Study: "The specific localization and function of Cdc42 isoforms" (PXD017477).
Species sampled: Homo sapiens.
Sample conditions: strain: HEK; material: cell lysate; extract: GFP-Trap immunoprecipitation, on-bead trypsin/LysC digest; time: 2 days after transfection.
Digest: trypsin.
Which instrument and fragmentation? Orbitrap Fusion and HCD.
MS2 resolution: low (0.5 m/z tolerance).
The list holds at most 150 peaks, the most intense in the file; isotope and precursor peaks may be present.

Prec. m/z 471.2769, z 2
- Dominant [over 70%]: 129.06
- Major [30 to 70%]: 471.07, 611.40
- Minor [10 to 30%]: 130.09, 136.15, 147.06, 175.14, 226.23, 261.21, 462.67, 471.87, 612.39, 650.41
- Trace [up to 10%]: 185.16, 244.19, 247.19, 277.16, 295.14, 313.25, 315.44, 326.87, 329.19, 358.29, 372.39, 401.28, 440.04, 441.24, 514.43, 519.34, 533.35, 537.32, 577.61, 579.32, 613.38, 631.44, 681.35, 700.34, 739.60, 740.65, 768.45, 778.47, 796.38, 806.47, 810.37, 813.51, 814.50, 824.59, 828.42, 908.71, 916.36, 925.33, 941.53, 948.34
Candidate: KYIYLNK
Assignment confidence: very high, 99%
Modifications: none
Elemental formula: C46H72N10O11
Calculated monoisotopic mass: 940.5382 Da
Error: +1.1 ppm
Backbone bonds with an ion: 5 of 6
Protein's organism: Homo sapiens
Residues the ladder does not order: Y4-L5
Fragment matches:
129.06 y1-H2O
136.15 immonium Y
147.06 y1
244.19 y2-NH3
261.21 y2
519.34 y4-H2O
537.32 y4
650.41 y5
681.35 b5
778.47 b6-NH3
796.38 y6-NH3
813.51 y6